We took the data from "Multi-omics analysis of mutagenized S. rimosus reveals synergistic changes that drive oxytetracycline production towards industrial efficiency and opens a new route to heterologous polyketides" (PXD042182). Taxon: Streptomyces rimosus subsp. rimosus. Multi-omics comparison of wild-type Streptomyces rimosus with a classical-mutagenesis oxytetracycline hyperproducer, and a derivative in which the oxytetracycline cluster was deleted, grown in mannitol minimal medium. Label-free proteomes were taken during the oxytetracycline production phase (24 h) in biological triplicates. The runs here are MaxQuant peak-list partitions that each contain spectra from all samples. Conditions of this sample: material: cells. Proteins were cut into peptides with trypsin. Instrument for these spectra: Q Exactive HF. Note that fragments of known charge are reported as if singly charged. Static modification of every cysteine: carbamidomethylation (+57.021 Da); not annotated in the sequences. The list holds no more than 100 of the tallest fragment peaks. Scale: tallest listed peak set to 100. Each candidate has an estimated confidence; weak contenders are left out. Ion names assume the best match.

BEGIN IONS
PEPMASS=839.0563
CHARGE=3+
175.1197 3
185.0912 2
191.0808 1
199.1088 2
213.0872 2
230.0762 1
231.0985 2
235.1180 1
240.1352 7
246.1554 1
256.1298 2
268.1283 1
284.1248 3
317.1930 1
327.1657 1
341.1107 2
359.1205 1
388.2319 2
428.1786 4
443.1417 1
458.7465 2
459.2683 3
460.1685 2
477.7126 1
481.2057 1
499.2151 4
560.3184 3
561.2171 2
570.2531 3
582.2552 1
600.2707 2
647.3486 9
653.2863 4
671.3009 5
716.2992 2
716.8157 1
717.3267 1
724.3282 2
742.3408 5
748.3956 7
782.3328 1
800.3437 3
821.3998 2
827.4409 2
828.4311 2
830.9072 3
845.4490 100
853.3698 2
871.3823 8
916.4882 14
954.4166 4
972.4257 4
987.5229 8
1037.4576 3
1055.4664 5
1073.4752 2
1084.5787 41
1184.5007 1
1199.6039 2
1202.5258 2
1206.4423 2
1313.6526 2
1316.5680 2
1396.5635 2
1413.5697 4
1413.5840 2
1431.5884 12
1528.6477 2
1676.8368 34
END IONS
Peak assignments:
845.4490	y_9
1084.5787	y_12
916.4882	y_10
1431.5884	b_15
647.3486	y_7
987.5229	y_11
871.3823	b_10
748.3956	y_8
240.1352	int(PAA)
1055.4664	b_12-H2O
742.3408	b_9
671.3009	b_8
653.2863	b_8-H2O
1413.5697	b_15-H2O
499.2151	b_6
954.4166	b_11-H2O
972.4257	b_11
428.1786	int(PSAGD)
175.1197	y_1
459.2683	y_5
570.2531	b_7
560.3184	y_6
284.1248	int(DPA)
256.1298	b_3
853.3698	b_10-H2O
458.7465	y_10 2+
1528.6477	b_16
199.1088	int(PT)
724.3282	b_9-H2O
1199.6039	y_13
388.2319	y_4
1316.5680	b_14
231.0985	int(ET)
213.0872	int(DP)
828.4311	y_9-NH3
827.4409	y_9-H2O
460.1685	int(TEND)
341.1107	int(END-H2O)
1073.4752	b_12
185.0912	int(PS)
1202.5258	b_13
1313.6526	y_14
317.1930	y_3
359.1205	int(END)
230.0762	int(ND)
1184.5007	b_13-H2O
246.1554	y_2
327.1657	b_4
481.2057	b_6-H2O
Possible sequences: {"APSAGDATAETTENDPAAPTSTAAAAR": "98%"}
Elemental formula: C101H163N31O44; Mass error: +0.0 ppm; Cleavages seen: 23 of 26; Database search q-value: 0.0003; Source protein: Squalene--hopene cyclase (shc1, A0ABY3YUN0); Observed mass: 2514.147 Da